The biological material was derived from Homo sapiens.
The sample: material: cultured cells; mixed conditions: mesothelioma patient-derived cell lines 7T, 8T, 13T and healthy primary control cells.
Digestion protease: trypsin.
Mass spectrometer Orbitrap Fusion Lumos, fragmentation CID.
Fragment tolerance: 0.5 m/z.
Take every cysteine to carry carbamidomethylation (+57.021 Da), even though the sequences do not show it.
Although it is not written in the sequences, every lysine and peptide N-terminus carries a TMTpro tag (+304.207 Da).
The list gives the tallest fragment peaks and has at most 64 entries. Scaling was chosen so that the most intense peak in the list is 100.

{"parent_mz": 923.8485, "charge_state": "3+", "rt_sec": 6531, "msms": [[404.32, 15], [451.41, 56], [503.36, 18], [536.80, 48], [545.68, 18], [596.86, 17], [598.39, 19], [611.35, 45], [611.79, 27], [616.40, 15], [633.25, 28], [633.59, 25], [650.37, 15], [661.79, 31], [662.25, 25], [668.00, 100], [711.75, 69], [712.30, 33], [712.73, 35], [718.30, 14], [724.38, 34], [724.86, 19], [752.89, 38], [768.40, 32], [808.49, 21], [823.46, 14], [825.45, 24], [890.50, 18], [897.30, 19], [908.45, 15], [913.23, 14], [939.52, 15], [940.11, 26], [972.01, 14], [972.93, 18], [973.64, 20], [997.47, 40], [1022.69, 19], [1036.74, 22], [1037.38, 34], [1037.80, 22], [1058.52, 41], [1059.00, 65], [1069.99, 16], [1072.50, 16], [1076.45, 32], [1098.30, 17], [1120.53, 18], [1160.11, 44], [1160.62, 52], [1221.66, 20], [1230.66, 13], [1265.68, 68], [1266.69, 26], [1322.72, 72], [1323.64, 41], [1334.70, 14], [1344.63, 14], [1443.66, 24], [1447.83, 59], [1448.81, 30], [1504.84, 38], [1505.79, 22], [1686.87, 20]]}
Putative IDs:
1) ATNEGLSLMLIGPEDVINFK: secure, 99%
Modifications: only the fixed ones
Elemental formula: C112[13C]14H207N25[15N]4O37S
Observed mass: 2768.524 Da
What each peak is: y1 +K = 451.41, y2 +F = 598.39, y3 +N = 712.30, y4 +I = 825.45, y8 = 1265.68, y8++ = 633.59, y9 +G = 1322.72, y9++ = 661.79, y10++ +I = 718.30, y13++ +LML = 897.30, y15++ +LS = 997.47, b6 = 890.50, b9 +SLM = 1221.66, b9++ = 611.35, b10 +L = 1334.70, b10++ = 668.00, b11 +I = 1447.83, b11++ = 724.38, b12 +G = 1504.84, b12++ = 752.89, b16++ = 972.93, b19++ +INF = 1160.11, y4-NH3 = 808.49, y6-NH3 = 1022.69, y8 13C = 1266.69, y9 13C = 1323.64, b11 13C = 1448.81, b12 13C = 1505.79